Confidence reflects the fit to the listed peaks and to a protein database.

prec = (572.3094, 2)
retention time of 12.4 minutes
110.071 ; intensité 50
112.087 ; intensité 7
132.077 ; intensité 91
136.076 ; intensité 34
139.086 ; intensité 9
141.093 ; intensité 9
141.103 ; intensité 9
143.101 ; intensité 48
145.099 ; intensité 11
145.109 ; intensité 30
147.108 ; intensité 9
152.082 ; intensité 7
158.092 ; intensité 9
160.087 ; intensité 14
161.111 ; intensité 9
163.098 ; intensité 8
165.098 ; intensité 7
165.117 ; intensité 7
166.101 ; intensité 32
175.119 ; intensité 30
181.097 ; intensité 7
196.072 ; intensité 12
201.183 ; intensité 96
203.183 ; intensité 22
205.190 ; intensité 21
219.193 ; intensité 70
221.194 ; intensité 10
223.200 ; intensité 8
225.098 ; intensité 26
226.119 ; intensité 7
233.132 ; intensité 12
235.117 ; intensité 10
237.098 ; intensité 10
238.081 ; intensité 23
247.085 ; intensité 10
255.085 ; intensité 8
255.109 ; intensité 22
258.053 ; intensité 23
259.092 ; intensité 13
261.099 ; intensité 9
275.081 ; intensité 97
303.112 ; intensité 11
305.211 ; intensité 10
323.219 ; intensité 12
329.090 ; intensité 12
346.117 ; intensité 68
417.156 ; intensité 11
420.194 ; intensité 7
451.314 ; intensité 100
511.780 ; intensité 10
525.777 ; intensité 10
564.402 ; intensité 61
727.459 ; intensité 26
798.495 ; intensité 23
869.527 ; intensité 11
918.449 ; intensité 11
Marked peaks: 451.314 y(1), 564.402 y(2), 727.459 y(3), 798.495 y(4), 869.527 y(5), 275.081 b(2), 346.117 b(3), 417.156 b(4), 258.053 b(2)-NH3, 329.090 b(3)-NH3, 247.085 a(2), 303.112 int(C(+57.02)AA), 136.076 imm(Y), 305.211 whole tag
Assignment: NC(+57.02)AAYLK(+304.21) 98%
Mods: carbamidomethylation on C2 and an iTRAQ 8-plex tag on K7
Explained intensity: 37%
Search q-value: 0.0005
Observed mass: 1142.604 Da

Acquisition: Protein digestion was performed with trypsin. Source instrument: Q Exactive.